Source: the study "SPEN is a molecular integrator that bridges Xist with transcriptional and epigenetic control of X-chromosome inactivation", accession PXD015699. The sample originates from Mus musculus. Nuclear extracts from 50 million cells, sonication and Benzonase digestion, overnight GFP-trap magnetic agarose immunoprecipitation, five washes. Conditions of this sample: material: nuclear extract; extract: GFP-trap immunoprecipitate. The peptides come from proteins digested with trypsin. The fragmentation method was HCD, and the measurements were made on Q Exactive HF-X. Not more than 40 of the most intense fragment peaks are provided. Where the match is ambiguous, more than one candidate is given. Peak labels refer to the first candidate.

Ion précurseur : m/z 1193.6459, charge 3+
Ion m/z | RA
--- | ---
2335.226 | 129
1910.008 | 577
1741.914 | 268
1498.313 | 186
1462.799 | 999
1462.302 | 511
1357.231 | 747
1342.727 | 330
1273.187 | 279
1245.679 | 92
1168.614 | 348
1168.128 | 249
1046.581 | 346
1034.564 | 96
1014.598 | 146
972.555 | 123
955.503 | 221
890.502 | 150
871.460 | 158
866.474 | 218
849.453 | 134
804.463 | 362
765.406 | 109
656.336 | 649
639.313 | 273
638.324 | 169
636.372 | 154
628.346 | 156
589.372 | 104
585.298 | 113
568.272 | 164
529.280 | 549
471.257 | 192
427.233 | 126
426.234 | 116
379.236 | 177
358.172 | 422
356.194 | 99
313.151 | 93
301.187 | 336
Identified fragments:
  301.19 y3
  529.28 y5
  628.35 y6
  765.41 y7
  1046.58 y10
  1245.68 y12
  1342.73 y13
  1741.91 y17
  871.46 y17++
  1910.01 y19
  955.50 y19++
  2335.23 y23
  1168.13 y23++
  1273.19 y25++
  1357.23 y27++
  1462.30 y29++
  358.17 b3
  471.26 b4
  585.30 b5
  656.34 b6
  866.47 b8
  1034.56 b10
  568.27 b5-NH3
  638.32 b6-H2O
  639.31 b6-NH3
  849.45 b8-NH3
  313.15 int. PSQ
  356.19 int. QLN
  379.24 int. APIP
  426.23 int. LPSQ
  427.23 int. QLNA
  589.37 int. PIPAPL
  636.37 int. PLPSQL
  1462.80 y29++ iso1
Matches:
- TQQLNAPIPAPLPSQLPAPSSQPAQPALHVPMPGK: probable, 90%
Modified residues: none; Monoisotopic mass: 3577.9079 Da; Precursor error: +2.2 ppm; Explained intensity: 88%; Backbone bonds with an ion: 16 of 34; Order not shown by the fragments: T1-Q3, P7-I8, P9-A10, P11-L12, P13-L16, P17-A18, P19-Q22, A24-Q25, P26-L28, P31-M32, P33-K35